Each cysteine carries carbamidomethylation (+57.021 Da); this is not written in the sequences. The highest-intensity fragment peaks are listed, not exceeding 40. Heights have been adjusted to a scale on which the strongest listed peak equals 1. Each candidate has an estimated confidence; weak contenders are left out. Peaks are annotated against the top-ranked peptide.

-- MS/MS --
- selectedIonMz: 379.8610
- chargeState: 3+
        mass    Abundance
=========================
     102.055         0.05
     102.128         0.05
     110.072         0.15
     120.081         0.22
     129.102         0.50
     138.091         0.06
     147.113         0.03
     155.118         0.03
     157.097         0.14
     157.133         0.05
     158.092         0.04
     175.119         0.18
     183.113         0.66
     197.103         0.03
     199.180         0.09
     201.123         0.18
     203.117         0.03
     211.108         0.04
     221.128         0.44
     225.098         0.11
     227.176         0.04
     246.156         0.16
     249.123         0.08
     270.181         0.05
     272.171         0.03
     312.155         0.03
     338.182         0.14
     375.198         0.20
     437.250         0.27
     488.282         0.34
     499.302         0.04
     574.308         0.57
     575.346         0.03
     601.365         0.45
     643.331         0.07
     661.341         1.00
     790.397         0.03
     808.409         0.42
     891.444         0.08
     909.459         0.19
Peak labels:
| m/z | ion |
|---|---|
| 175.119 | y1 |
| 338.182 | y2 |
| 437.250 | y3 |
| 574.308 | y4 |
| 661.341 | y5 |
| 808.409 | y6 |
| 909.459 | y7 |
| 158.092 | y1-NH3 |
| 643.331 | y5-H2O |
| 790.397 | y6-H2O |
| 891.444 | y7-H2O |
| 211.108 | b2-H2O |
| 312.155 | b3-H2O |
| 102.055 | a1 |
| 201.123 | a2 |
| 197.103 | int(SH-CO) |
| 221.128 | int(TF-CO) |
| 225.098 | int(SH) |
| 249.123 | int(TF) |
| 110.072 | imm. H |
| 120.081 | imm. F |
Sequences that fit:
- EVTFSHVYR (prob. 99%)
Modified residues: none | Formula: C52H76N14O15 | Theoretical neutral mass: 1136.5615 Da | Precursor error: -0.3 ppm | Bonds covered: 7 of 8 | Source protein: Tenascin N (tnn, F1QSR3) | Location: 36-44 | Neutral mass: 1136.561 Da | Residues the ladder does not order: E1-V2

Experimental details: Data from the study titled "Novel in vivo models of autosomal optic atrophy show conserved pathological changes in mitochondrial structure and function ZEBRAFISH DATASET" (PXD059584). Taxon: Danio rerio. Experimental condition: material: larval heads. Digestion of the proteins employed trypsin. The instrument was Q Exactive. Charge deconvolution was applied to those fragments whose charge was readable.